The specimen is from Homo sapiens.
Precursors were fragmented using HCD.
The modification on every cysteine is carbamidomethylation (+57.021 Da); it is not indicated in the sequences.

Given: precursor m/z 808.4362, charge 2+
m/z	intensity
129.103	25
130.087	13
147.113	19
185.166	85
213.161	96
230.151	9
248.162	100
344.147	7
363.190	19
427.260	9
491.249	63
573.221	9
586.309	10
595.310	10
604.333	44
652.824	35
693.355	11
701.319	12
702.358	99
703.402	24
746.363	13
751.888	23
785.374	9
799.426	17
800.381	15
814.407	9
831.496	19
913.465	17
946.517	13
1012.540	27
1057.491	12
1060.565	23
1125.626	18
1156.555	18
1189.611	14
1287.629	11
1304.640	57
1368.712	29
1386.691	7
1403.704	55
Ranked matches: {"IVVDENDKVIGADTK": 0.99}
Mods: none | Calculated mass: 1614.8465 Da | Mass error: +7.0 ppm | Cleavages seen: 13 of 14 | Source protein: Isopentenyl-diphosphate delta-isomerase 2 (IDI2, Q9BXS1) | Position in protein: 22-36 | Protein's organism: Homo sapiens
Marked peaks:
y2	248.162
y13^2+	702.358
b2	213.161
a2	185.166
y5	491.249
y12	1304.640
y13	1403.704
y6	604.333
y12^2+	652.824
b13	1368.712
b9	1012.540
y1-H2O	129.103
y7	703.402
y14^2+	751.888
y10	1060.565
y8	831.496
y1	147.113
y3	363.190
b10	1125.626
b8	913.465
p-H2O^2+	799.426
y11	1189.611
y9	946.517
y1-NH3	130.087
y13-H2O^2+	693.355
y11^2+	595.310
y11-H2O^2+	586.309
y2-H2O	230.151
b7	785.374
b4	427.260
y13-NH3	1386.691
VDE internal	344.147